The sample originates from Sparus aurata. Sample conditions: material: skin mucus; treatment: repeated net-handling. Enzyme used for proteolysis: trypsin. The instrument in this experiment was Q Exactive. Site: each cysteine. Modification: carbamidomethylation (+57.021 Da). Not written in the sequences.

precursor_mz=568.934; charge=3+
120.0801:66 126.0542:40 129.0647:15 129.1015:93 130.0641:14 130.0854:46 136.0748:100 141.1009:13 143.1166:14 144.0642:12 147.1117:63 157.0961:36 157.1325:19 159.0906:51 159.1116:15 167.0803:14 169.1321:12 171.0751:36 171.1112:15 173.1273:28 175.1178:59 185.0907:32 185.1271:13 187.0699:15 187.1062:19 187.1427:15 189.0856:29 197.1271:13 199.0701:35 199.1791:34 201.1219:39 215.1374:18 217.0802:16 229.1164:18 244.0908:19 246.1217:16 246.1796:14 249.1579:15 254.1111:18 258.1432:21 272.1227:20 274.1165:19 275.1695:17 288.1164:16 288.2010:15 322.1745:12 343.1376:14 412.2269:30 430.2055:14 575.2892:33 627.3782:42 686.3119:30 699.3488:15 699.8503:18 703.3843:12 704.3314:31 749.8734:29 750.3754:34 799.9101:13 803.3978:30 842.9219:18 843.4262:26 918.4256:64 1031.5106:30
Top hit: ESPSSWLDVEYHQK 99%
Modifications: none
Formula: C76H109N19O26
Calculated mass: 1703.7791 Da
Share of listed intensity explained: 43%
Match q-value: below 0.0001
Protein's organism: Sparus aurata
Precursor neutral mass: 1703.780 Da
Order not shown by the fragments: E1-S2, P3-W6
Labelled peaks: 147.1117: y(1), 275.1695: y(2), 412.2269: y(3), 575.2892: y(4), 704.3314: y(5), 803.3978: y(6), 918.4256: y(7), 1031.5106: y(8), 217.0802: b(2), 129.1015: y(1)-H2O, 130.0854: y(1)-NH3, 258.1432: y(2)-NH3, 199.0701: b(2)-H2O, 189.0856: a(2), 254.1111: int(SPS-H2O), 272.1227: int(SPS), 686.3119: int(PSSWLD), 136.0748: immonium Y, 159.0906: immonium W